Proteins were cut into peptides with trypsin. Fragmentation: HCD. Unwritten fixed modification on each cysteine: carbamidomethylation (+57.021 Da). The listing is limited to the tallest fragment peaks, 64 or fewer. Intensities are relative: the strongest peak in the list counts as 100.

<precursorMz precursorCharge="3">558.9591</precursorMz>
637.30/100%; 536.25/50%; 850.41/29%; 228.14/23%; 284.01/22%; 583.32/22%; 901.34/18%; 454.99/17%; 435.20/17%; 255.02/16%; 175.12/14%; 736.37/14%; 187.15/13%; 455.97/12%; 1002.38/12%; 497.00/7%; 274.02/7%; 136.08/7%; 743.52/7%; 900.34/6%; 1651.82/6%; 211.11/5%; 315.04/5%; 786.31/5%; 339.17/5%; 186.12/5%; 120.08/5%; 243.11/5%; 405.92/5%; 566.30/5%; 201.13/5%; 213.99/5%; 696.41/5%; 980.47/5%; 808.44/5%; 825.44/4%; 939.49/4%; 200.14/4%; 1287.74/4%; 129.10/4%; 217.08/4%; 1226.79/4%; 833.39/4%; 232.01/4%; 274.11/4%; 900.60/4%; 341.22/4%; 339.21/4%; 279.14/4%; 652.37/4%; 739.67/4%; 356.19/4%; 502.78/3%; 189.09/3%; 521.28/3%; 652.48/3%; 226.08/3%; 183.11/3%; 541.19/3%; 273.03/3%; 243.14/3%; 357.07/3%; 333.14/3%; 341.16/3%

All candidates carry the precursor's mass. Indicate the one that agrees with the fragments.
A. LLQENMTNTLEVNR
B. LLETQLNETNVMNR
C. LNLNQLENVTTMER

C fits best. Counting the matched b and y ions gives 1 for A, 1 for B and 12 for C.

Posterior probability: 0.99
Fragment matches:
m/z 175.12: y1+
m/z 435.20: y3+
m/z 536.25: y4+
m/z 637.30: y5+
m/z 736.37: y6+
m/z 850.41: y7+
m/z 228.14: b2+
m/z 341.22: b3+
m/z 583.32: b5+
m/z 696.41: b6+
m/z 825.44: b7+
m/z 939.49: b8+
m/z 833.39: y7-NH3+
m/z 211.11: b2-NH3+
m/z 566.30: b5-NH3+
m/z 200.14: a2+
m/z 183.11: int VT-H2O
m/z 201.13: int VT
m/z 243.11: int NQ
m/z 243.14: int LE
m/z 356.19: int LNQ